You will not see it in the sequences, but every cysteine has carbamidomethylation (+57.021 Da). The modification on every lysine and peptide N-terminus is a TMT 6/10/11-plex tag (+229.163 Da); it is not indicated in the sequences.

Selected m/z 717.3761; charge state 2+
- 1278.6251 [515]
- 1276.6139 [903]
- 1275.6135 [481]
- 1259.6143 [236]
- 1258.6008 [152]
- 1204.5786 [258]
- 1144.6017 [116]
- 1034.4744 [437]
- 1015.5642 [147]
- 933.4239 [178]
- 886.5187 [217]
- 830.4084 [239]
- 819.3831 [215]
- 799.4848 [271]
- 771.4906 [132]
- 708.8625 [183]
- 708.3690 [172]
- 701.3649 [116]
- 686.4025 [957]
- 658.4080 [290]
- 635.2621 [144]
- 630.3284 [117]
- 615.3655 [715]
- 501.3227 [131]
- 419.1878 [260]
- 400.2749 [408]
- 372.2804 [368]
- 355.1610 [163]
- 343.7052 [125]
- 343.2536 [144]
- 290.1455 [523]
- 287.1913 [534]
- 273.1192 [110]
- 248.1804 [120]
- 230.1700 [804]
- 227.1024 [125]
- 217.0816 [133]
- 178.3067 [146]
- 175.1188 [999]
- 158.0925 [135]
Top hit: GITNALSEEDR [very strong]
Chemical formula: C56[13C]4H101N16[15N]O23
Matched intensity: 69%
Bonds covered: 10 of 10
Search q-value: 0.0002
Protein: Bifunctional glutamate/proline--tRNA ligase (Eprs1, Q8CGC7)
Residues: 1310-1320
Taxon: Mus musculus
Measured neutral mass: 1432.738 Da
Explained peaks: {"y1": 175.1188, "y2": 290.1455, "y3": 419.1878, "y5": 635.2621, "y7": 819.3831, "y8": 933.4239, "y9": 1034.4744, "b1": 287.1913, "b2": 400.2749, "b3": 501.3227, "b4": 615.3655, "b5": 686.4025, "b6": 799.4848, "b7": 886.5187, "b8": 1015.5642, "b9": 1144.6017, "y1-NH3": 158.0925, "y2-NH3": 273.1192, "a2": 372.2804, "a5": 658.4080, "a6": 771.4906, "p-H2O++": 708.3690, "p-NH3++": 708.8625, "int SE": 217.0816, "intact tag": 230.1700}

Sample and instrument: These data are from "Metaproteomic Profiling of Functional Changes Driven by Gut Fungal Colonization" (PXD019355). The sample analysed here came from Mus musculus. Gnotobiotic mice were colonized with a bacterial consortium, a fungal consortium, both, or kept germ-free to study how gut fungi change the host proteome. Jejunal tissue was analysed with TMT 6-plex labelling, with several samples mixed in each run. Sample conditions: material: jejunal tissue. Digestion protease: trypsin. Acquired on Orbitrap Fusion Lumos with HCD.